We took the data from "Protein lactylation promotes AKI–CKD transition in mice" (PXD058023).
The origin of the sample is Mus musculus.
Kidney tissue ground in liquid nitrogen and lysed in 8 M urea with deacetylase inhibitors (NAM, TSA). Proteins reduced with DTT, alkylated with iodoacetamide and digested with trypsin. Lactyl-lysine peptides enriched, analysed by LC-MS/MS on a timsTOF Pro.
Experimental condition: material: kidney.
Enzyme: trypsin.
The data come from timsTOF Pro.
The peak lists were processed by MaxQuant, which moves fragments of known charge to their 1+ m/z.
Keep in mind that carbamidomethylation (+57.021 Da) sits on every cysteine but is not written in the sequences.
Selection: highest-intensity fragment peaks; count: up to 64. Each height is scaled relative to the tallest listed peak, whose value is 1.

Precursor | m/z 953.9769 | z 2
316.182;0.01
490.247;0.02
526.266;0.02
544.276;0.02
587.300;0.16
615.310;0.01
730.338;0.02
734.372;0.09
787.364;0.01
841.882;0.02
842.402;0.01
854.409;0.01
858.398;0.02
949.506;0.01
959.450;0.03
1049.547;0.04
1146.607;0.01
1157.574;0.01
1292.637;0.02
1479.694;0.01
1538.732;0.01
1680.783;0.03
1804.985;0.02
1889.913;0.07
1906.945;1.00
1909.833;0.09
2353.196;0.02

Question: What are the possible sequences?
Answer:
1. ILMADADGATK(+86.04)FPDVEK 90%

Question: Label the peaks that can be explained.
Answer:
490.247  y4
526.266  b5-H2O
544.276  b5
587.300  y5
615.310  b6
730.338  b7
734.372  y6
787.364  b8
858.398  b9
959.450  b10
1049.547  y8
1292.637  y11
1680.783  y15
1906.945  p

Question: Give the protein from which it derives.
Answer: Dolichyl-phosphate beta-glucosyltransferase (Alg5, Q9DB25), residues 159 to 175.